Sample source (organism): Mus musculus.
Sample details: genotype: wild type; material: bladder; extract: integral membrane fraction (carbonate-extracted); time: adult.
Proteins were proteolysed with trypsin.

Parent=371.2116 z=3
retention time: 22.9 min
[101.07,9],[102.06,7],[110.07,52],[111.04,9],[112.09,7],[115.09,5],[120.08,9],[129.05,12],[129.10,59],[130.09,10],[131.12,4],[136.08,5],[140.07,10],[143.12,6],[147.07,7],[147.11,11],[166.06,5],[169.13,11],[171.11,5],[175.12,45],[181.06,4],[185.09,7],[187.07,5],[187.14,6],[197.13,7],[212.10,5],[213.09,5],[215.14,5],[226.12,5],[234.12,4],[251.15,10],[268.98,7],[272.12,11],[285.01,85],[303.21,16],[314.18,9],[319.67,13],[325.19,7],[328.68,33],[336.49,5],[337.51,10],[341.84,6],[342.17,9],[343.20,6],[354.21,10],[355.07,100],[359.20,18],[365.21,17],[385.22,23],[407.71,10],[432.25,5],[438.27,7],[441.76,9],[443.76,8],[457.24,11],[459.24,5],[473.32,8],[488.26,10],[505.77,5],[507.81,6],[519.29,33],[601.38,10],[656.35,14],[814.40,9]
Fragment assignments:
- 101.07: a1
- 102.06: immonium E
- 110.07: immonium H
- 112.09: immonium R-NH3
- 175.12: y1
- 212.10: b2-H2O
- 213.09: b2-NH3
- 303.21: y2
- 319.67: y5-H2O++
- 325.19: b3-H2O
- 328.68: y5++
- 343.20: b3
- 365.21: precursor-H2O+++
- 385.22: y6++
- 432.25: y3
- 438.27: b4-H2O
- 441.76: y7++
- 519.29: y4
- 656.35: y5
Suggested sequence: QTLLHSEKR
Est. probability: 0.99
Modifications: none
Calculated mass: 1110.6146 Da
Precursor mass error: -1.4 ppm
Cleavages seen: 7 of 8
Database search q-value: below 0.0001
Taxon: Mus musculus
Observed mass: 1110.613 Da
Residues whose order the peaks leave open: Q1-T2